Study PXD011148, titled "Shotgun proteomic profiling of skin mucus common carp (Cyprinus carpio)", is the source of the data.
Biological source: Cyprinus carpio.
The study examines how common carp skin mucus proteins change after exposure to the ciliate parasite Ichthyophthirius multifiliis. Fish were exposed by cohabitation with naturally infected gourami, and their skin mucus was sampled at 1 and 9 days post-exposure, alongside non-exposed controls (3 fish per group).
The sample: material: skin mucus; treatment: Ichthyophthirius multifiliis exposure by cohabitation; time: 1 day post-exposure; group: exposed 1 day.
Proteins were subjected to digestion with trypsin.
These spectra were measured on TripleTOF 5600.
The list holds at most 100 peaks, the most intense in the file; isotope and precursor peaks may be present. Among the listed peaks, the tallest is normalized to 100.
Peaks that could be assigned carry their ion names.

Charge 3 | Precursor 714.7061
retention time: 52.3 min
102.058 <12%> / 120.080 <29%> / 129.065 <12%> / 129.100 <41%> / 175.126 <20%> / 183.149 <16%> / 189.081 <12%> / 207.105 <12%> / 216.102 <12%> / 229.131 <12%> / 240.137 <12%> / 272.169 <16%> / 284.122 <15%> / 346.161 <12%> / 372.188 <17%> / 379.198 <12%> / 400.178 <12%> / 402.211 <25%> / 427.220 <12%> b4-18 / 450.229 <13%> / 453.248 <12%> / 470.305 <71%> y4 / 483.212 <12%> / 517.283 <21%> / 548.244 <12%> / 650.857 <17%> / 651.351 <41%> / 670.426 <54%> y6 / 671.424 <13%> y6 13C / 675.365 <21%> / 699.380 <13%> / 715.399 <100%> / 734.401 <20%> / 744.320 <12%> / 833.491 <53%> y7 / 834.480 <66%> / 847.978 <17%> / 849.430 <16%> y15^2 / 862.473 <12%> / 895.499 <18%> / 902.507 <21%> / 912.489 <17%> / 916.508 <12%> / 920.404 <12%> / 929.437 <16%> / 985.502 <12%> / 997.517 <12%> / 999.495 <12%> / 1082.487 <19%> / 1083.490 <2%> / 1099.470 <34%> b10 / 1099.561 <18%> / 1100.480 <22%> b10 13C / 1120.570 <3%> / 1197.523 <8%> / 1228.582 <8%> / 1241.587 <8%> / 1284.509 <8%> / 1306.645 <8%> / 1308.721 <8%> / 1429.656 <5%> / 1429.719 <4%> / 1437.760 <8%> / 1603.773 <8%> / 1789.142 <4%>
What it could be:
- KSTQTYSTSDPLYSIPVVR | highly likely
Modified residues: none | Monoisotopic mass: 2141.1004 Da | Mass error: -1.9 ppm | Backbone bonds with an ion: 5 of 18 | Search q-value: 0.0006 | Precursor neutral mass: 2141.096 Da